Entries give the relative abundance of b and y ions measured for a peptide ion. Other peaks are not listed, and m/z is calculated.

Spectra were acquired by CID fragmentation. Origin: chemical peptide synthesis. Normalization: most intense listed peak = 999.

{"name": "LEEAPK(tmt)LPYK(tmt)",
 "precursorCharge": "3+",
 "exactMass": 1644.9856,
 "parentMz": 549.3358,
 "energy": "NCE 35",
 "ms2": [[636.392, 999, "y(3)"], [505.808, 899, "b(7)^2+"], [602.397, 859, "y(6)^2+"], [702.437, 240, "y(8)^2+"], [318.700, 190, "y(3)^2+"], [443.214, 170, "b(4)"], [637.915, 160, "y(7)^2+"], [449.266, 120, "b(6)^2+"], [243.134, 100, "b(2)"], [376.276, 90, "y(1)"], [372.177, 60, "b(3)"], [539.339, 60, "y(2)"], [635.866, 60, "b(9)^2+"], [749.476, 40, "y(4)"], [1010.608, 40, "b(7)"], [375.242, 30, "y(4)^2+"], [766.958, 10, "y(9)^2+"]]}

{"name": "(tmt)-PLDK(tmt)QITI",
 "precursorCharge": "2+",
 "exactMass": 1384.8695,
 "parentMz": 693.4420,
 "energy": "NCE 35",
 "ms2": [[555.334, 999, "b(3)"], [831.550, 799, "y(5)"], [520.829, 739, "b(5)^2+"], [627.895, 649, "b(7)^2+"], [577.371, 619, "b(6)^2+"], [456.800, 150, "b(4)^2+"], [946.577, 100, "y(6)"], [440.307, 70, "b(2)"], [530.334, 30, "y(7)^2+"], [1059.661, 30, "y(7)"], [912.592, 20, "b(4)"], [1040.651, 20, "b(5)"]]}

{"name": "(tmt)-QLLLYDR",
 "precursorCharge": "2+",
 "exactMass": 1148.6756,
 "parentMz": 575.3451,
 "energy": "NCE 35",
 "ms2": [[975.571, 999, "b(6)"], [697.481, 490, "b(4)"], [584.397, 330, "b(3)"], [471.313, 300, "b(2)"], [566.293, 300, "y(4)"], [175.119, 280, "y(1)"], [792.461, 280, "y(6)"], [358.229, 270, "b(1)"], [679.377, 170, "y(5)"], [860.544, 160, "b(5)"], [453.209, 60, "y(3)"], [290.146, 30, "y(2)"]]}

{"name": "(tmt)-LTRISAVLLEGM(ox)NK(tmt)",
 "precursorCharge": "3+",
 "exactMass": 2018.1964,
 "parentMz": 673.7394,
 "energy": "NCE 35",
 "ms2": [[663.421, 999, "b(10)^2+"], [542.358, 799, "b(8)^2+"], [598.900, 699, "b(9)^2+"], [691.932, 500, "b(11)^2+"], [376.276, 300, "y(1)"], [490.319, 300, "y(2)"], [694.376, 300, "y(4)"], [823.418, 300, "y(5)"], [485.816, 200, "b(7)^2+"], [765.450, 200, "b(12)^2+"], [822.471, 200, "b(13)^2+"], [1083.709, 200, "b(8)"], [637.354, 100, "y(3)"], [970.625, 100, "b(7)"]]}

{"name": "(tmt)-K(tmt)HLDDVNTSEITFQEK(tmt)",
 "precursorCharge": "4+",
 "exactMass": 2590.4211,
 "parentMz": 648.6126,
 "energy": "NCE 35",
 "ms2": [[739.391, 999, "b(15)^3+"], [604.668, 468, "b(12)^3+"], [855.975, 395, "b(11)^2+"], [799.433, 375, "b(10)^2+"], [505.318, 343, "y(2)"], [696.377, 333, "b(14)^3+"], [633.377, 323, "y(3)"], [906.499, 312, "b(12)^2+"], [376.276, 281, "y(1)"], [533.291, 135, "b(10)^3+"], [570.986, 135, "b(11)^3+"], [980.033, 114, "b(13)^2+"], [780.445, 104, "y(4)"], [390.726, 83, "y(4)^2+"], [441.250, 52, "y(5)^2+"], [881.493, 52, "y(5)"], [691.396, 42, "b(8)^2+"], [734.912, 42, "b(9)^2+"], [317.192, 31, "y(3)^2+"], [562.313, 31, "y(7)^2+"], [762.909, 31, "y(11)^2+"], [497.792, 21, "y(6)^2+"], [653.691, 21, "b(13)^3+"], [476.803, 10, "b(4)^2+"], [490.277, 10, "b(9)^3+"], [534.316, 10, "b(5)^2+"], [583.850, 10, "b(6)^2+"], [640.872, 10, "b(7)^2+"]]}

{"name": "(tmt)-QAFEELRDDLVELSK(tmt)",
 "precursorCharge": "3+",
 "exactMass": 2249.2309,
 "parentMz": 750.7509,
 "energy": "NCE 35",
 "ms2": [[667.333, 999, "b(9)^2+"], [708.917, 589, "y(10)^2+"], [834.419, 420, "b(5)"], [917.587, 390, "y(6)"], [837.930, 320, "b(12)^2+"], [705.434, 300, "y(4)"], [576.392, 250, "y(3)"], [947.504, 240, "b(6)"], [609.819, 170, "b(8)^2+"], [463.308, 140, "y(2)"], [773.409, 130, "b(11)^2+"], [894.472, 130, "b(13)^2+"], [723.875, 120, "b(10)^2+"], [804.503, 90, "y(5)"], [911.493, 90, "y(13)^2+"], [1032.614, 80, "y(7)"], [358.229, 70, "b(1)"], [376.276, 70, "y(1)"], [552.306, 70, "b(7)^2+"], [937.989, 60, "b(14)^2+"], [429.266, 40, "b(2)"], [1147.641, 30, "y(8)"], [574.324, 20, "y(8)^2+"]]}

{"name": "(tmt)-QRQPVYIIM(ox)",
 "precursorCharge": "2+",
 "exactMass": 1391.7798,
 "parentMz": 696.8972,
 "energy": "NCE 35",
 "ms2": [[614.374, 999, "b(8)^2+"], [557.832, 739, "b(7)^2+"], [501.290, 490, "b(6)^2+"], [1114.657, 260, "b(7)"], [1001.573, 140, "b(6)"], [279.137, 120, "y(2)"], [838.510, 120, "b(5)"], [642.388, 110, "b(3)"], [1227.741, 90, "b(8)"], [419.758, 60, "b(5)^2+"], [514.330, 50, "b(2)"], [555.285, 50, "y(4)"], [751.406, 40, "y(6)"], [1035.566, 30, "y(8)"], [358.229, 20, "b(1)"], [392.221, 20, "y(3)"]]}